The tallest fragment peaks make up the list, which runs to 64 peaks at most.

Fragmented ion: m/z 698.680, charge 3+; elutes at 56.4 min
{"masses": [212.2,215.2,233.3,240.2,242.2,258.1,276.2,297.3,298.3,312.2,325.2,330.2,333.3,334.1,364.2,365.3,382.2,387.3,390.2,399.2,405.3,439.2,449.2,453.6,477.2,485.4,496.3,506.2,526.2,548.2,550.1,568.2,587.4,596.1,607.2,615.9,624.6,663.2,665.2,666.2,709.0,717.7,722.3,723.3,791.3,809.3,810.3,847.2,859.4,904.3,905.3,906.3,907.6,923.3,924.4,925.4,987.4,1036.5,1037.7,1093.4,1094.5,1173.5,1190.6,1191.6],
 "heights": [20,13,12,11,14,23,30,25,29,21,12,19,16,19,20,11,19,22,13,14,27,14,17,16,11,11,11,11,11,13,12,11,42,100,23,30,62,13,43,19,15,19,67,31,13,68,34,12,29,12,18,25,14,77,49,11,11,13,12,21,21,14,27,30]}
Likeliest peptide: ALLTDFWGPGLNSGPYEEK
Posterior probability: 0.99
Could also be: none in contention
Elemental formula: C97H140N22O30; Calculated mass: 2093.0106 Da; Matched intensity: 56%; Cleavages seen: 13 of 18; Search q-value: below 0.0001
Fragment ions: 596.1: y11²⁺, 923.3: y8, 809.3: y7, 722.3: y6, 624.6: y12²⁺, 924.4: y8 iso1, 665.2: y5, 810.3: y7 iso1, 723.3: y6 iso1, 276.2: y2, 298.3: b3, 1190.6: y11, 405.3: y3 or y7²⁺, 906.3: y8-NH3, 1093.4: y10, 717.7: y13²⁺, 666.2: y5 iso1, 905.3: y8-H2O, 333.3: y5²⁺, 399.2: b4, 791.3: y7-H2O or y14²⁺, 1036.5: y9, 847.2: b7, 904.3: b8, 568.2: y4, 496.3: b5-H2O

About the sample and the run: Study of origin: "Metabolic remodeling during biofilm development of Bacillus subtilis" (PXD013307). The sample analysed here came from Bacillus subtilis subsp. subtilis NCIB 3610 = ATCC 6051 = DSM 10. Sample details: strain: NCIB 3610; material: pellicle biofilm cells; time: 28 h. The sample was digested using trypsin. Which fragmentation method? HCD. Fragment masses are of low resolution, good to about 0.5 m/z.